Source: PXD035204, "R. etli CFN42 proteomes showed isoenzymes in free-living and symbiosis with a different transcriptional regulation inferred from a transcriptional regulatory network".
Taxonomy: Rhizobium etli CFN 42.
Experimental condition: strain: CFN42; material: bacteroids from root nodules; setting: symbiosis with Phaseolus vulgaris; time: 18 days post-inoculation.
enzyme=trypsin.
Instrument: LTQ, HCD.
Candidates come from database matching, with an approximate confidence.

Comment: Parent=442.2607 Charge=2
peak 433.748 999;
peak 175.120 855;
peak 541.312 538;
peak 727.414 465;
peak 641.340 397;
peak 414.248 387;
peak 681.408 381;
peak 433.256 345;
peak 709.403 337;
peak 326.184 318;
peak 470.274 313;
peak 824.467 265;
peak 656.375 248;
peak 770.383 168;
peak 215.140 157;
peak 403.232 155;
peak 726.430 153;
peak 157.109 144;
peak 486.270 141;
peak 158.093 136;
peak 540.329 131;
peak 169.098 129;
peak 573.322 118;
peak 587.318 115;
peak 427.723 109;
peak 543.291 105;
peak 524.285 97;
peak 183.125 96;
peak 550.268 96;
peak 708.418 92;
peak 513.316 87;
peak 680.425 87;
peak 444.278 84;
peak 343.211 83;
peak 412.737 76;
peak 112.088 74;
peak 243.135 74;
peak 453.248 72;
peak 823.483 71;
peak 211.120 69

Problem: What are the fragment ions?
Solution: prec-NH3^2 = 433.748 | y(1) = 175.120 | b(5) = 541.312 | y(7) = 727.414 | y(4) = 414.248 | a(7) = 681.408 | prec-H2O^2 = 433.256 | b(7) = 709.403 | y(3)-NH3 = 326.184 | b(4) = 470.274 | y(6) = 656.375 | int. LE-CO = 215.140 | y(1)-H2O = 157.109 | y(1)-NH3 = 158.093 | int. AP = 169.098 | y(5) = 543.291 | b(5)-NH3 = 524.285 | a(5) = 513.316 | y(3) = 343.211 | Imm-R-NH3 = 112.088 | int. LE = 243.135 | b(4)-NH3 = 453.248 | b(2)-NH3 = 211.120

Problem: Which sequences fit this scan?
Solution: RALEAPAR
Confidence in the match: 99%